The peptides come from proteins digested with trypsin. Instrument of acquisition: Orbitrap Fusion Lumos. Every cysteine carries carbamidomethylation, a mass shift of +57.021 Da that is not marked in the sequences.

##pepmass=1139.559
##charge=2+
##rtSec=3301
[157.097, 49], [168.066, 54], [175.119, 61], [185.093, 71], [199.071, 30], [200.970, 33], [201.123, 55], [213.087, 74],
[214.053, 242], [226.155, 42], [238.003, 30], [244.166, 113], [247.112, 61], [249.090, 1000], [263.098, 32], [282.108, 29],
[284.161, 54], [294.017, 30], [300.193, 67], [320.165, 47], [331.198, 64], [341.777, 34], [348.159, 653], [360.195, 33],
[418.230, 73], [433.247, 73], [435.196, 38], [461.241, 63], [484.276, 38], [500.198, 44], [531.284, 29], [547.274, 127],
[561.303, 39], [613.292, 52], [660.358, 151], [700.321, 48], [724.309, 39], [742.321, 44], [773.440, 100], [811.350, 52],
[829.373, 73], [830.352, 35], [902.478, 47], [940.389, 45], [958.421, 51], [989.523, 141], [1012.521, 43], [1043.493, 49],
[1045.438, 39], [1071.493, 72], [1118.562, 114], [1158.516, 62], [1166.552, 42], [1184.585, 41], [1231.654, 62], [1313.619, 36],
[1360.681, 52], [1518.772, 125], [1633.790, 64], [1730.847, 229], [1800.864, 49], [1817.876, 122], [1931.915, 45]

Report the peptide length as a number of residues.
Its length is 21 residues.

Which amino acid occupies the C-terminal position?
Lysine [K].

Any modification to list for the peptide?
Yep: oxidation on M2.

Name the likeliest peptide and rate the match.
- TM(+15.99)VISPDGTELDSEIIETSPK, secure

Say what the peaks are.
185.093 (b2-CH4SO); 201.123 (IS internal); 213.087 (PD internal); 226.155 (y2-H2O); 244.166 (y2); 247.112 (M(+15.99)V internal); 249.090 (b2); 284.161 (b3-CH4SO); 300.193 (VIS internal); 320.165 (a3); 331.198 (y3); 348.159 (b3); 360.195 (M(+15.99)VI internal); 433.247 (a4); 461.241 (b4); 484.276 (b5-CH4SO); 500.198 (PDGTE internal); 1118.562 (y10); 1231.654 (y11); 1360.681 (y12); 1518.772 (y14); 1633.790 (y15); 1730.847 (y16); 1800.864 (y17-NH3); 1817.876 (y17)

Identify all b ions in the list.
b2, b3 and b4.